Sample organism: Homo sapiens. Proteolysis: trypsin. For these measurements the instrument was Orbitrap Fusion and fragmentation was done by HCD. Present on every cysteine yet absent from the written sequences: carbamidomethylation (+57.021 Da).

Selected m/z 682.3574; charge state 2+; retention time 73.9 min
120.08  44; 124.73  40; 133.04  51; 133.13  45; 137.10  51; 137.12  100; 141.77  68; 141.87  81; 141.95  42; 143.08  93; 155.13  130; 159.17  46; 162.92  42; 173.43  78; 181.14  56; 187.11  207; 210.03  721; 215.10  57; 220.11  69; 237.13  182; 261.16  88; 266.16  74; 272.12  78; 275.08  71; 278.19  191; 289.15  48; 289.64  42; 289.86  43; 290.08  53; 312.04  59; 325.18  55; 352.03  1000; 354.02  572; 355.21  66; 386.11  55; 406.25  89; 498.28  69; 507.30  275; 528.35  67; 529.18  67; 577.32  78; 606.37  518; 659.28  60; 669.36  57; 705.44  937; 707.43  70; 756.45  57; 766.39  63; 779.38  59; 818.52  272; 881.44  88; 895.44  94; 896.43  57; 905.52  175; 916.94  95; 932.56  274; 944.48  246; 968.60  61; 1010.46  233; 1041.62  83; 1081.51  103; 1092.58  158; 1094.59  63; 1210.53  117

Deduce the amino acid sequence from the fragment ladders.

Since the precursor at m/z 682.3574 has charge 2+, its neutral mass is 1362.700 Da.

y series, C-terminal end first, starting from the mass of water plus a proton (19.018):
y1 181.14: +162.12 = R(+6.02)
y2 278.19: +97.05 = P
y3 406.25: +128.06 = Q
y4 507.30: +101.05 = T
y5 606.37: +99.07 = V
y6 705.44: +99.07 = V
y7 818.52: +113.08 = L/I
y8 932.56: +114.04 = N
y9 1092.58: +160.02 = C(+57.02)
Beyond the last y ion, up to the whole peptide (MH+): 271.13 = possibly D + R (order not shown)

Here is the b series, read from the N-terminus and starting from a proton (1.007):
b2 143.08: +142.07 = maybe A + A
b3 272.12: +129.04 = E
b? 659.28: +387.16 = a gap, left open

Result: <142.07>ECNLVVTQPR(+6.02), incomplete where a mass is shown. Any L could be I.

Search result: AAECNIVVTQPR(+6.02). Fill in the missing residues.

The gap of 142.07 is AA, calculated 142.074.
Its calculated mass is 1362.702 Da, and the precursor gives 1362.700.

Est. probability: 99%
Peak labels:
133.04	imm(C(cam))
143.08	b2
181.14	y1
261.16	y2-17
272.12	b3
278.19	y2
406.25	y3
507.30	y4
529.18	b5-17
606.37	y5
659.28	b6
705.44	y6
818.52	y7
932.56	y8
1092.58	y9